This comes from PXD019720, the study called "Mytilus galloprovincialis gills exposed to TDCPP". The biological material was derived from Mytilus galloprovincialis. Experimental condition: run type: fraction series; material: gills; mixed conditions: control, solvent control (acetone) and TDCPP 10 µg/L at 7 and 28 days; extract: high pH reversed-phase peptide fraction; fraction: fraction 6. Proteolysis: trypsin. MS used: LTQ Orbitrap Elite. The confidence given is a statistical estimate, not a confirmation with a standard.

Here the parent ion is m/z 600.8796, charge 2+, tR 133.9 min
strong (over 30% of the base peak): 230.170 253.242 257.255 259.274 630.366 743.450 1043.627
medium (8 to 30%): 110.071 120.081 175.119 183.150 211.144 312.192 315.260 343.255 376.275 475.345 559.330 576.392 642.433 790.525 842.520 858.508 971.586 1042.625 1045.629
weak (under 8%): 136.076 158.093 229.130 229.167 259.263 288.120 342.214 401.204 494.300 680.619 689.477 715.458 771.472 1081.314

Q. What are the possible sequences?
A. (tmt)-LSEALVLAR
Conf.: 0.99

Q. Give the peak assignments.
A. 158.093 y(1)-NH3; 175.119 y(1); 229.130 y(2)-NH3; 230.170 cleaved tag; 288.120 int SEA; 315.260 a(1); 342.214 y(3)-NH3; 343.255 b(1); 401.204 int SEAL; 559.330 b(3); 630.366 b(4); 642.433 y(6); 715.458 a(5); 743.450 b(5); 771.472 y(7); 842.520 b(6); 858.508 y(8)

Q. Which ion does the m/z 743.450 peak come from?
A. Peak m/z 743.450 -> b(5): the first 5 residues (LSEAL), charge 1+.

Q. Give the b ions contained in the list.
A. b1, b3, b4, b5 and b6.